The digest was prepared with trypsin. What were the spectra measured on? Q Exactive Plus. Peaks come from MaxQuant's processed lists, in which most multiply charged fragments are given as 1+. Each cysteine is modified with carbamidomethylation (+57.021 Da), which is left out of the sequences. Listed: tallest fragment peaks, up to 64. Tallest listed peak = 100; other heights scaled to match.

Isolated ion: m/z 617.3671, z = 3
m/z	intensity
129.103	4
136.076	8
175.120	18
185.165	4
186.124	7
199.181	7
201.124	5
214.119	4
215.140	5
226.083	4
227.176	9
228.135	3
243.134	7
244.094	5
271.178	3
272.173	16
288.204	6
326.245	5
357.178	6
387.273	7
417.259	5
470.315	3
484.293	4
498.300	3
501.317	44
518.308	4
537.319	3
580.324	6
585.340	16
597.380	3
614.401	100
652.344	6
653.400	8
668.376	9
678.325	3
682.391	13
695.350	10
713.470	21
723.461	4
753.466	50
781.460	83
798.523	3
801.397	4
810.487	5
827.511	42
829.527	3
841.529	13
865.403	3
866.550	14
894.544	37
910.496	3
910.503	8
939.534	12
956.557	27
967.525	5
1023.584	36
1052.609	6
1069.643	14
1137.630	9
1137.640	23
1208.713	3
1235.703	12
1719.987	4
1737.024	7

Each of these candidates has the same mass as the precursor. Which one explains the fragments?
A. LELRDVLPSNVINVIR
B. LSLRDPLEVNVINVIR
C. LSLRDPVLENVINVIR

Best fit: C
Tally of matched b and y ions: 11 for A, 14 for B and 17 for C.

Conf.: secure
Fragment matches: 175.12 (y1), 186.12 (int NV-CO), 201.12 (b2), 214.12 (int NV), 215.14 (int LE-CO), 226.08 (int EN-H2O), 228.14 (int IN), 243.13 (int LE), 244.09 (int EN), 271.18 (y2-NH3), 288.20 (y2), 357.18 (int LEN), 387.27 (y3), 470.32 (b4), 484.29 (y4-NH3), 501.32 (y4), 585.34 (b5), 597.38 (y5-NH3), 614.40 (y5), 682.39 (b6), 713.47 (y6), 753.47 (a7), 781.46 (b7), 810.49 (y7-NH3), 827.51 (y7), 866.55 (a8), 894.54 (b8), 939.53 (y8-NH3), 956.56 (y8), 1023.58 (b9), 1052.61 (y9-NH3), 1069.64 (y9), 1137.63 (b10), 1719.99 (y15-NH3)